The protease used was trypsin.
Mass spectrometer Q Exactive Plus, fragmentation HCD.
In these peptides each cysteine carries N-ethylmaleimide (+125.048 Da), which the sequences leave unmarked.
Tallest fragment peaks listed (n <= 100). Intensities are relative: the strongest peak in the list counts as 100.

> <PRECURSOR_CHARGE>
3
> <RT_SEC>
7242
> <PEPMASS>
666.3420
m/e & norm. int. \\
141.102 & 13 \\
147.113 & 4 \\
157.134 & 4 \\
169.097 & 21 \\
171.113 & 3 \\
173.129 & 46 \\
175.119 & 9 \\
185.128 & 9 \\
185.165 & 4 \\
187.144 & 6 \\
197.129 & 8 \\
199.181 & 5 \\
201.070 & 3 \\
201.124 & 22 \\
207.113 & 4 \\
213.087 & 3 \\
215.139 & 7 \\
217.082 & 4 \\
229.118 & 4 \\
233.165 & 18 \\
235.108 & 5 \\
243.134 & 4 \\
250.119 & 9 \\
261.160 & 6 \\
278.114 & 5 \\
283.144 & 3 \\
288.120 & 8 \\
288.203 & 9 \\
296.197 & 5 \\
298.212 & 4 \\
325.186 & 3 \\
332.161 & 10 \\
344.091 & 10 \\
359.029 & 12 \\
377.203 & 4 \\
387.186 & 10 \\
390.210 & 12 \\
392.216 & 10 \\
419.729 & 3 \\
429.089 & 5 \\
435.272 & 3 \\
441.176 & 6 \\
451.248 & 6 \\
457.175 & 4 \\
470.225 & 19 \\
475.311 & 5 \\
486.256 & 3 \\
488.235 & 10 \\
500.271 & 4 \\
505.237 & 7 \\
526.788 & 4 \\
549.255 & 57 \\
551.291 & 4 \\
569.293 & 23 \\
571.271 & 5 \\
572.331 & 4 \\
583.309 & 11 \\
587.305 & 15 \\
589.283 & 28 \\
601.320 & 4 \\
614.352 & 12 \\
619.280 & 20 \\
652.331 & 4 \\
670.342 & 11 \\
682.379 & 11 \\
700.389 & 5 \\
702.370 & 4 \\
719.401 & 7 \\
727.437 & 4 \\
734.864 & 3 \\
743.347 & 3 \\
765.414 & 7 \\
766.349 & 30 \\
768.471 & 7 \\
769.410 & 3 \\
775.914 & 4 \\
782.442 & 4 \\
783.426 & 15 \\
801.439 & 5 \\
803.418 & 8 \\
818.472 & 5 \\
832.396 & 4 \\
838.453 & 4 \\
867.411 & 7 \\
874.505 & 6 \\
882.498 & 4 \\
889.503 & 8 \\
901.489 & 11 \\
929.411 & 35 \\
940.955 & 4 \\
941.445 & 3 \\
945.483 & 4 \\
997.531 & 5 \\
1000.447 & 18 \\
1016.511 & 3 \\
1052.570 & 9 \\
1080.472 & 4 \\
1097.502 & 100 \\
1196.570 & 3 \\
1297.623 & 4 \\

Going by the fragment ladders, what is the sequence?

Given a precursor m/z of 666.3420 and a charge of 3+, the neutral mass equals 1996.004 Da.

Starting from water plus a proton (19.018), the y series reads from the C-terminus:
y1 175.119: +156.101 = R
y3 390.210: +215.091 = possibly N + T, or Q + S
y4 505.237: +115.027 = D
y5 619.280: +114.043 = N
y6 766.349: +147.069 = F
y7 929.411: +163.062 = Y
y8 1000.447: +71.036 = A
y9 1097.502: +97.055 = P
y10 1196.570: +99.068 = V
y11 1297.623: +101.053 = T
Subtract the last y ion from the whole peptide (MH+): 699.39 = unidentified residues

Start at 1.007 (a proton) and follow the b series from the N-terminus:
b2 201.124: +200.117 = possibly L/I + S, or T + V
b(n) 488.235: +287.111 = possibly T + W
b(n) 587.305: +99.070 = V
b(n) 700.389: +113.084 = L/I
b(n) 801.439: +101.050 = T

Combined: {200.117}{287.111}VLTVPAYFND{215.091}R. These steps give only the mass of each gap. Each L may be isoleucine.

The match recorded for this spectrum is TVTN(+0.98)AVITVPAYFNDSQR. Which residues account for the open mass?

TV weighs 200.116, for the gap of 200.117.
TN(+0.98)A weighs 287.112, for the gap of 287.111.
SQ weighs 215.091, for the gap of 215.091.
The whole peptide comes to 1995.990 Da, against 1996.004 measured.

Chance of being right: 98%
Peaks accounted for: y1 = 175.119, y3 = 390.210, y4 = 505.237, y5 = 619.280, y6 = 766.349, y7 = 929.411, y8 = 1000.447, y9 = 1097.502, y9^2 = 549.255, y10 = 1196.570, y11 = 1297.623, b2 = 201.124, b5 = 488.235, b6 = 587.305, b7 = 700.389, b8 = 801.439, y9-NH3 = 1080.472, b5-H2O = 470.225, b6-H2O = 569.293, b7-H2O = 682.379, b8-H2O = 783.426, b9-H2O = 882.498, a2 = 173.129, PA-CO internal = 141.102, PA internal = 169.097, AV internal = 171.113, IT-CO internal = 187.144, VP internal = 197.129, AY-CO internal = 207.113, IT internal = 215.139, TN(+0.98) internal = 217.082, AY internal = 235.108, TN(+0.98)A internal = 288.120, PAY internal = 332.161, VTN(+0.98)A internal = 387.186